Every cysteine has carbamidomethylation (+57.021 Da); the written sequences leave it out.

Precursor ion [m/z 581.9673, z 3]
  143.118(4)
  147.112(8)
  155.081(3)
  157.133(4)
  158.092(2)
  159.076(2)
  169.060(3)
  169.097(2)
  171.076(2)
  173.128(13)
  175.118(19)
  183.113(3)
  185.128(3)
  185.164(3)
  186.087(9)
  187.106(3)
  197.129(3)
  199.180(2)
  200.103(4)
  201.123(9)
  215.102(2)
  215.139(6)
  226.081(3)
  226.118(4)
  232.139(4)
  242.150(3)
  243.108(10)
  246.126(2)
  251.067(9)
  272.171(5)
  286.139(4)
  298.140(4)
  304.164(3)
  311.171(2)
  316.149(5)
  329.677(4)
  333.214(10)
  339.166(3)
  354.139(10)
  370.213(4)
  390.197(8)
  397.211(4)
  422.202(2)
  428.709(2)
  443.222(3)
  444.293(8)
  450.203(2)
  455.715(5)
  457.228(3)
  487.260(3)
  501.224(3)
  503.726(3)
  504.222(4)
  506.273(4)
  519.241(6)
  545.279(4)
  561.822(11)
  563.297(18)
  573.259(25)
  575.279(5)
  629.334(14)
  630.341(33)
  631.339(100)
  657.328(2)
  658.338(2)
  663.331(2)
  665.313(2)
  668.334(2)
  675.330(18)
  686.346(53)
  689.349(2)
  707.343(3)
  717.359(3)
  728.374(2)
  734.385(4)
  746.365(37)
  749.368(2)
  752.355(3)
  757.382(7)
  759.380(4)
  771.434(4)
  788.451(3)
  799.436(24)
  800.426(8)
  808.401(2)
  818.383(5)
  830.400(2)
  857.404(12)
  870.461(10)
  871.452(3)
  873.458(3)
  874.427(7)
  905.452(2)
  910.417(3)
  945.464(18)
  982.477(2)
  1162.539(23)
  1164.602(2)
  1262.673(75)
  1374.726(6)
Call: ASREEILAQAK(+27.99)ENEK
Assignment confidence: 0.90
Next best: nothing close
Chemical formula: C72H122N22O28
Calculated mass: 1742.8799 Da
Error: +0.1 ppm
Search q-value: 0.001
Species: Homo sapiens
Order not fixed by the main ion series: A1-S2, N13-E14
Assignments: 147.11 y1, 158.09 b3(2+), 159.08 b2, 390.20 y3, 428.71 y7-H2O(2+), 501.22 y4-H2O, 519.24 y4, 573.26 b5, 657.33 y5-H2O, 668.33 b6-H2O, 675.33 y5, 686.35 b6, 746.37 y6, 771.43 a7, 799.44 b7, 857.40 y7-NH3, 870.46 b8, 874.43 y7, 945.46 y8

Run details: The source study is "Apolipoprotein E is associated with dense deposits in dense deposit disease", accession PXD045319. Organism: Homo sapiens. FFPE kidney sections; glomeruli laser-microdissected, heat-extracted in Tris/zwittergent, reduced (TCEP), alkylated, trypsin/LysC digested; nanoLC C18 80-min gradient, DDA on Orbitrap Exploris 480 or Q Exactive HF. Experimental condition: material: laser-microdissected glomeruli (FFPE kidney biopsy); clinical group: dense deposit disease. Proteins were cut into peptides with trypsin.